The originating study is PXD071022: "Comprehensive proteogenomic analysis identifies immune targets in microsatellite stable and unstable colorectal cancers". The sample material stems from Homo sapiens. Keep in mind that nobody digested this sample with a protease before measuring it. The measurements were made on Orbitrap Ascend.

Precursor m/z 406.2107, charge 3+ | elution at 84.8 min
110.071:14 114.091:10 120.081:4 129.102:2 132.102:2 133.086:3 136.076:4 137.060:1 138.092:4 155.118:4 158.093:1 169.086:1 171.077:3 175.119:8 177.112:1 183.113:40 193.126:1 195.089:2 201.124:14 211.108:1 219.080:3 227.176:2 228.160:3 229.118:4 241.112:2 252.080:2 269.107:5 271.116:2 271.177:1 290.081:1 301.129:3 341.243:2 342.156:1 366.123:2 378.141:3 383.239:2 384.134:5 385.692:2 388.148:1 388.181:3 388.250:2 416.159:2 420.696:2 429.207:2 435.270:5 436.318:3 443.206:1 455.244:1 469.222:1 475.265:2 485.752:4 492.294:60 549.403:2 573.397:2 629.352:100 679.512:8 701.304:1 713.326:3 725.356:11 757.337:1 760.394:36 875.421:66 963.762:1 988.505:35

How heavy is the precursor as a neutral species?
First m/z − 1.00728, then × 3: 1215.610 Da.

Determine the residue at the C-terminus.
Arginine (R)

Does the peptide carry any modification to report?
No modification to report.

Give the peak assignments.
110.071 = imm. H; 120.081 = imm. F; 158.093 = y(1)-17; 175.119 = y(1); 195.089 = internal HG; 201.124 = a(2); 211.108 = b(2)-18; 229.118 = b(2); 241.112 = internal MH-28; 269.107 = internal MH; 271.177 = y(2)-17; 342.156 = internal HGF; 384.134 = internal DMH; 429.207 = y(7)-18^2; 435.270 = y(3); 455.244 = internal HGFL; 475.265 = y(4)-17; 485.752 = y(8)-18^2; 492.294 = y(4); 629.352 = y(5); 760.394 = y(6); 875.421 = y(7); 988.505 = y(8)

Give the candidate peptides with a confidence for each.
EVLDMHGFLR
Estimated confidence: near certain, 99%

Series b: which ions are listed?
b2.

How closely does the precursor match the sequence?
The error is +2.7 ppm relative to the theoretical m/z of 406.2096.

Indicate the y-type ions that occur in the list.
y1, y3, y4, y5, y6, y7 and y8.

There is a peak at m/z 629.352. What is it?
m/z 629.352 is y(5): the last 5 residues (HGFLR), charge 1+.